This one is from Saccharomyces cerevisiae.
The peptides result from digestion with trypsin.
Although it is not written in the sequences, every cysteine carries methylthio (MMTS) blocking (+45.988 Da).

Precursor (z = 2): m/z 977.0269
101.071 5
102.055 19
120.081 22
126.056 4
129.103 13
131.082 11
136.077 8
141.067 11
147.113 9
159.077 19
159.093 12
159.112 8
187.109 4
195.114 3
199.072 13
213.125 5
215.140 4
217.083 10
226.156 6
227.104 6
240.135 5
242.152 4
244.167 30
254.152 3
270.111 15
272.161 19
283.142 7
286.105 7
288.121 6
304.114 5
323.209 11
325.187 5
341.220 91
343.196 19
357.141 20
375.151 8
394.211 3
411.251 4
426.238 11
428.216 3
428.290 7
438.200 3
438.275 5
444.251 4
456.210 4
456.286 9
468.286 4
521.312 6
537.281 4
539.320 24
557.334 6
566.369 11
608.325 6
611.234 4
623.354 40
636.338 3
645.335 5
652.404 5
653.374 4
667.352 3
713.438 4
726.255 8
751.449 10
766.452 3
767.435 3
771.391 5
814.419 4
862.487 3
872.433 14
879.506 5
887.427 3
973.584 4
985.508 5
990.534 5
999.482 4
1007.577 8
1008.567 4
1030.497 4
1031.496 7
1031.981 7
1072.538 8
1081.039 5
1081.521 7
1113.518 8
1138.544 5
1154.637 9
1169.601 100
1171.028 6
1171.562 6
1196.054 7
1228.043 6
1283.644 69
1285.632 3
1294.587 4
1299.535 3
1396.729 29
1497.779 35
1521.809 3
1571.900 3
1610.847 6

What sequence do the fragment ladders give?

The neutral mass calculated from the precursor m/z 977.0269 and charge 2+ is 1952.039 Da.

y series read C-terminus first; origin at water plus a proton (19.018):
y? 537.281: +518.263 = a stretch of undetermined residues
y? 608.325: +71.044 = A
y? 771.391: +163.066 = Y
y? 872.433: +101.042 = T
y? 985.508: +113.075 = L/I
y? 1072.538: +87.030 = S
y? 1169.601: +97.063 = P
y? 1283.644: +114.043 = N
y? 1396.729: +113.085 = L/I
y? 1497.779: +101.050 = T
y? 1610.847: +113.068 = L/I
From: last y ion; to: whole peptide (MH+); difference: 342.20 = perhaps R + W (order unknown)

Here is the b series, read from the N-terminus and starting from a proton (1.007):
b2 159.077: +158.070 = perhaps A + S, or G + T (order unknown)
b3 272.161: +113.084 = L/I
b4 343.196: +71.035 = A
b5 456.286: +113.090 = L/I
b6 557.334: +101.048 = T

That gives <gap 158.070>LALTLNPSLTYA<gap 518.263>; these steps do not settle the rest. I and L are not distinguished.

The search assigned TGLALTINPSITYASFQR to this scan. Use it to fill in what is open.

158.070 = TG (calculated 158.069)
518.263 = SFQR (calculated 518.260)
The peptide's calculated mass is 1952.037 Da.

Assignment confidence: confident, 99%
Ion assignments: 101.071: imm. Q, 120.081: imm. F, 131.082: a2, 136.077: imm. Y, 141.067: b2-H2O, 159.077: b2, 215.140: internal LT, 242.152: internal GLA, 244.167: a3, 254.152: b3-H2O, 272.161: b3, 325.187: b4-H2O, 343.196: b4, 426.238: internal TINP, 428.290: a5, 438.275: b5-H2O, 456.286: b5, 537.281: y4, 539.320: b6-H2O, 557.334: b6, 608.325: y5, 652.404: b7-H2O, 766.452: b8-H2O, 767.435: b8-NH3, 771.391: y6, 872.433: y7, 985.508: y8, 1072.538: y9, 1169.601: y10, 1283.644: y11, 1396.729: y12, 1497.779: y13, 1610.847: y14